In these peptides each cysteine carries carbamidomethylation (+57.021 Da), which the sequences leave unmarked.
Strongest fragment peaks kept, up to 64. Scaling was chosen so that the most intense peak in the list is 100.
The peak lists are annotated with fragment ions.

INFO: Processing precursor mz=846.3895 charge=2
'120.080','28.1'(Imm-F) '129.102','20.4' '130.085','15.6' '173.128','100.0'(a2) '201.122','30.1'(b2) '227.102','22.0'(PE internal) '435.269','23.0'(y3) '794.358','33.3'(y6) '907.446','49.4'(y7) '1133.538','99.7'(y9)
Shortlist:
  SIEDNPEIEDDIFR: strong, 90%
Theoretical neutral mass: 1690.7686 Da; Matched intensity: 91%; Bond coverage: 5 of 13; Measured neutral mass: 1690.764 Da

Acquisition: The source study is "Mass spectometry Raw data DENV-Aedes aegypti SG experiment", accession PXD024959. The study's record names Aedes aegypti and Dengue virus. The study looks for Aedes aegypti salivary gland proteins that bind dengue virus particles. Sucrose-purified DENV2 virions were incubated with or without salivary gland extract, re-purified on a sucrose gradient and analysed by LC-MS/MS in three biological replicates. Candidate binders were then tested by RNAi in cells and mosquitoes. The proteins had been digested by trypsin.